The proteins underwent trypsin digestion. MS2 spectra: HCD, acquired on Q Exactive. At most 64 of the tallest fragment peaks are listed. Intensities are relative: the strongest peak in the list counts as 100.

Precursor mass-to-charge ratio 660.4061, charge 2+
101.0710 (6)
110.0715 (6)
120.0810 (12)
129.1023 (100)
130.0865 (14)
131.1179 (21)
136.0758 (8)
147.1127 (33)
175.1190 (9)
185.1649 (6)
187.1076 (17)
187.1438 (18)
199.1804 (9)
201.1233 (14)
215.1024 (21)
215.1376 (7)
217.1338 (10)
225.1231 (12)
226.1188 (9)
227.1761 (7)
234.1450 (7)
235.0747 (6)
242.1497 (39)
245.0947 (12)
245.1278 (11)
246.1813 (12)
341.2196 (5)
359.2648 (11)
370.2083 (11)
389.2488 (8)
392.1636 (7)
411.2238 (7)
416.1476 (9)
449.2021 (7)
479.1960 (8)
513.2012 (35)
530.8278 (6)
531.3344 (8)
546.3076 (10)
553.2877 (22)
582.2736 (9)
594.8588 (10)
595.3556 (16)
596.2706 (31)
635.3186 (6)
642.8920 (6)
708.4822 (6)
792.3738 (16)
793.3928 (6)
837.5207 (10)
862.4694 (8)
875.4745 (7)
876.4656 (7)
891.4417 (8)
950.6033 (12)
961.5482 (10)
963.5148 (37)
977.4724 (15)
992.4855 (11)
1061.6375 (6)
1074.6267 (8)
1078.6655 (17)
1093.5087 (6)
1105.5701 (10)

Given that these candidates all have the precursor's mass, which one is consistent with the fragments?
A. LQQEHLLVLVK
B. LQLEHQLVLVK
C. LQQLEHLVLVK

LQQLEHLVLVK, listed as C. Per candidate, the matched b and y ions number 10 for A, 8 for B and 12 for C.

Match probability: 99%
Peak annotations: y(1) 147.1127 | y(2) 246.1813 | y(3) 359.2648 | y(6) 708.4822 | y(7) 837.5207 | y(8) 950.6033 | y(9) 1078.6655 | b(2) 242.1497 | b(3) 370.2083 | b(7) 862.4694 | b(8) 961.5482 | b(9) 1074.6267 | y(1)-H2O 129.1023 | y(1)-NH3 130.0865 | y(9)-NH3 1061.6375 | y(9)-H2O²⁺ 530.8278 | y(10)-H2O²⁺ 594.8588 | y(10)-NH3²⁺ 595.3556 | b(2)-NH3 225.1231 | imm(Q) 101.0710 | imm(H) 110.0715